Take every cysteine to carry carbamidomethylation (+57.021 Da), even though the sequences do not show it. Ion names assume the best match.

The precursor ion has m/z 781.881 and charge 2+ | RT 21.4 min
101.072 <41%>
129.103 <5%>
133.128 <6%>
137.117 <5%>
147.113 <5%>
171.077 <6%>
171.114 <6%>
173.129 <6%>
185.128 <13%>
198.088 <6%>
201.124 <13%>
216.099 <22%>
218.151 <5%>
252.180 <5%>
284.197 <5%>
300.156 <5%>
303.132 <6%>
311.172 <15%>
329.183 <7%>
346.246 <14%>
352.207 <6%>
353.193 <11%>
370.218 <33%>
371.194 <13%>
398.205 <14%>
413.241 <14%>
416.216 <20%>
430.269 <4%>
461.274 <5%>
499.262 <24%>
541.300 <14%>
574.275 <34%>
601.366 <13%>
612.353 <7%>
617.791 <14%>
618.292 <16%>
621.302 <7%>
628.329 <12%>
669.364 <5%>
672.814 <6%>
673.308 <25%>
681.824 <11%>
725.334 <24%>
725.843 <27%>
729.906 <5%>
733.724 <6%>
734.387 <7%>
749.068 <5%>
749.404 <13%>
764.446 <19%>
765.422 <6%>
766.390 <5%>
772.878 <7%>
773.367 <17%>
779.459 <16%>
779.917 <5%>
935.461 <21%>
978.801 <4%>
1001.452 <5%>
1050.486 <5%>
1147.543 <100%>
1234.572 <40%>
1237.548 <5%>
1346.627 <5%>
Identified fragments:
ion	m/z
Q immonium	101.072
y1-H2O	129.103
y1	147.113
a2	173.129
SQ-H2O internal	198.088
b2	201.124
SQ internal	216.099
y2	218.151
SQS internal	303.132
b3-H2O	311.172
b3	329.183
y3	346.246
b4-H2O	398.205
b4	416.216
y4	461.274
y10²⁺	574.275
y11²⁺	617.791
y11²⁺ 13C	618.292
y5	621.302
y12-H2O²⁺	672.814
b12²⁺	673.308
y12²⁺	681.824
y13²⁺	725.334
y13²⁺ 13C	725.843
y6	734.387
precursor-H2O²⁺	772.878
precursor-NH3²⁺	773.367
y8	935.461
y9	1050.486
y10	1147.543
y11	1234.572
Possible peptides:
#1 LSQSPDSNLCDKAK | 99%
Modifications: only the fixed ones | Calculated mass: 1561.7406 Da | Matched intensity: 64% | Bonds covered: 12 of 13 | Species: Homo sapiens | Neutral mass: 1561.747 Da

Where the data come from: Derived from Homo sapiens. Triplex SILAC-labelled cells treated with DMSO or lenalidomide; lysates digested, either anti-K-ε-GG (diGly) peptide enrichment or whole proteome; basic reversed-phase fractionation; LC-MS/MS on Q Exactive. Experimental condition: extract: whole proteome; method: triplex SILAC (light/medium/heavy), basic reversed-phase fractionation, Q Exactive; silac mix: light DMSO, medium lenalidomide 1 uM, heavy lenalidomide 10 uM; fraction: 13. Digestion protease: trypsin. Fragmentation mode: HCD.